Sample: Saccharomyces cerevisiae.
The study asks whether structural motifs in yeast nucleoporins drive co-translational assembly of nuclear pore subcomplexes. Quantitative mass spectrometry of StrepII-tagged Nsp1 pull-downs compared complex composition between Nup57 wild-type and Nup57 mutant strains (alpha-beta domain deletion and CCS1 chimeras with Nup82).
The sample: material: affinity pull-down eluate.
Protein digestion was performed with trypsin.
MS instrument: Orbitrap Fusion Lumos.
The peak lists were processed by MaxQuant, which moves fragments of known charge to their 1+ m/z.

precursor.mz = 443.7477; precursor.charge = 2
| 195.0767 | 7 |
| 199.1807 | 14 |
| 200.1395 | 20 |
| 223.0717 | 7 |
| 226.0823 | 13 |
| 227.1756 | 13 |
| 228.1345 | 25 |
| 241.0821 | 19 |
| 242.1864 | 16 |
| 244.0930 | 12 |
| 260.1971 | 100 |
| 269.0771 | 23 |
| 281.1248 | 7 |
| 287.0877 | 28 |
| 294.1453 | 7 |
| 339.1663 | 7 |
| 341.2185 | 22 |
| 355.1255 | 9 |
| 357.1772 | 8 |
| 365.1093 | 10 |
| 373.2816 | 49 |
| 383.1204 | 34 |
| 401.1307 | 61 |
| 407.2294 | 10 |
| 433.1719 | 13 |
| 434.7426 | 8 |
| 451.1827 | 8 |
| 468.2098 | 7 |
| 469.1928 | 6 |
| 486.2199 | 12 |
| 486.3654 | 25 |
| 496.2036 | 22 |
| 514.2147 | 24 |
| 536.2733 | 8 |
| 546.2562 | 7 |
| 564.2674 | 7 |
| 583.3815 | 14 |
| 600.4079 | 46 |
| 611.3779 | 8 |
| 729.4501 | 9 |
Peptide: (fo)-EENIILK - 85%; anything else - 15%
Mods: formylation on the N-terminus
Chemical formula: C39H67N9O14
From protein: Acetyl-CoA carboxylase (ACC1, Q00955)
Observed mass: 885.481 Da
Stretches of unproven order: L6-K7
Peak labels:
| m/z | ion |
|---|---|
| 199.1807 | int(II-CO) |
| 200.1395 | int(NI-CO) |
| 226.0823 | int(EN-H2O) |
| 227.1756 | int(II) |
| 228.1345 | int(NI) |
| 242.1864 | y2-H2O |
| 244.0930 | int(EN) |
| 260.1971 | y2 |
| 269.0771 | b2-H2O |
| 287.0877 | b2 |
| 339.1663 | int(ENI-H2O) |
| 341.2185 | int(NII) |
| 357.1772 | int(ENI) |
| 373.2816 | y3 |
| 383.1204 | b3-H2O |
| 401.1307 | b3 |
| 434.7426 | parent-H2O++ |
| 486.2199 | a4 |
| 486.3654 | y4 |
| 496.2036 | b4-H2O |
| 514.2147 | b4 |
| 583.3815 | y5-NH3 |
| 600.4079 | y5 |
| 729.4501 | y6 |